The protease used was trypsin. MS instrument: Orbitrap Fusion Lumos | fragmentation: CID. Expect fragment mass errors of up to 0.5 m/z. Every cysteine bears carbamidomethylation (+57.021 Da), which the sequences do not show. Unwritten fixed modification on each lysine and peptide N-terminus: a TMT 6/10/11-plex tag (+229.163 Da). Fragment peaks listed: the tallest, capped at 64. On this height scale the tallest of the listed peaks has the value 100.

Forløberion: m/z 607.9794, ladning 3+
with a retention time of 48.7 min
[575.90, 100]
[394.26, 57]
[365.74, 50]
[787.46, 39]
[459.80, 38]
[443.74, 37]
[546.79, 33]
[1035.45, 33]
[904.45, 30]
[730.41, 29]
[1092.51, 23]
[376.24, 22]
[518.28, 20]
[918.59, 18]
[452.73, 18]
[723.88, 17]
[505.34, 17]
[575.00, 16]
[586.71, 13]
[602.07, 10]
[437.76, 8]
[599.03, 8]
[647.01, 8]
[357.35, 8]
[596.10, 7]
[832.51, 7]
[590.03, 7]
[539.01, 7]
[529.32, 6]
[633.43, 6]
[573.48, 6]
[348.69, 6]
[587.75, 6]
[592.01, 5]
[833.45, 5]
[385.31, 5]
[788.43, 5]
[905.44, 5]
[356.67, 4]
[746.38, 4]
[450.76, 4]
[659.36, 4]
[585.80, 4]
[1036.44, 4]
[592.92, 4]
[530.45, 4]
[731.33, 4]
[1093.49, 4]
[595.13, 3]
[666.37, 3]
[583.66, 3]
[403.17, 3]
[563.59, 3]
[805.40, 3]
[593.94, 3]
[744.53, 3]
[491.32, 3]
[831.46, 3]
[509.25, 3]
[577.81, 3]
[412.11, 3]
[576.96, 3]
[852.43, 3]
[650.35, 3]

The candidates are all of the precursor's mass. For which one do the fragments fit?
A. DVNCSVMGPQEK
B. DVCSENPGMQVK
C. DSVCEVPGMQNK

Answer: A (DVNCSVMGPQEK).

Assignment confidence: very strong, 99%
Fragment matches: 394.26 (y5 2+) | 365.74 (y4 2+) | 787.46 (y5) | 459.80 (y6 2+) | 443.74 (b6-H2O 2+) | 546.79 (b8 2+) | 1035.45 (b7) | 904.45 (b6) | 730.41 (y4) | 1092.51 (b8) | 376.24 (y1) | 518.28 (b7 2+) | 918.59 (y6) | 452.73 (b6 2+) | 723.88 (b11 2+) | 505.34 (y2) | 602.07 (precursor-H2O 3+) | 633.43 (y3) | 905.44 (b6 isotope) | 659.36 (b10 2+) | 1036.44 (b7 isotope) | 731.33 (y4 isotope) | 1093.49 (b8 isotope) | 805.40 (b5)